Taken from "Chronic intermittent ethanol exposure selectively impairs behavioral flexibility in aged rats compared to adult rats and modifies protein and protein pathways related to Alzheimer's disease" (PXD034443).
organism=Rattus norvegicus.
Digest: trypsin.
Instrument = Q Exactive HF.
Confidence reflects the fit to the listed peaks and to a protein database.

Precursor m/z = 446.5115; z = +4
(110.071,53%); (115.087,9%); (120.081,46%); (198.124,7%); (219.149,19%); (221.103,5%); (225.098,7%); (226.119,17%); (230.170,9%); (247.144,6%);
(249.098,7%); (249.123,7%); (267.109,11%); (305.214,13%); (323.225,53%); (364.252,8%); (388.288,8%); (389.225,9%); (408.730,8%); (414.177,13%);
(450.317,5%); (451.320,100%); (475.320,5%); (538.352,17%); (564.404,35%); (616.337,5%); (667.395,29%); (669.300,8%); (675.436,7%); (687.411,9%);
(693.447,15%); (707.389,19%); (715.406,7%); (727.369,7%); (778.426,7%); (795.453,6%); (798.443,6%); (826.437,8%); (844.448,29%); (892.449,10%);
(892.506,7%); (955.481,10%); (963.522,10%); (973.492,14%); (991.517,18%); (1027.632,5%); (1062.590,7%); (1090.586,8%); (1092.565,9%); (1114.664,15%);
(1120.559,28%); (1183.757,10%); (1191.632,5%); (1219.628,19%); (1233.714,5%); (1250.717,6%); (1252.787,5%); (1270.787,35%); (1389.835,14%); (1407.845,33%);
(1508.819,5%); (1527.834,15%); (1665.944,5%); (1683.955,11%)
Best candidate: (+304.21)-VFEHSSVELK(+304.21), 90%
Modified residues: a TMTpro tag on the N-terminus and a TMTpro tag on K10
Molecular formula: C69[13C]14H133N15[15N]4O23
Calculated mass: 1782.0173 Da
Matched intensity: 37%
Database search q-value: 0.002
Species: Rattus norvegicus
Residues the ladder does not order: V1-S6
Assignments: 110.071 [H immonium], 120.081 [F immonium], 305.214 [tag ion], 414.177 [internal FEH], 451.320 [y1], 564.404 [y2], 675.436 [y3-H2O], 693.447 [y3], 963.522 [a6], 991.517 [b6], 1062.590 [a7], 1090.586 [b7], 1191.632 [a8], 1219.628 [b8]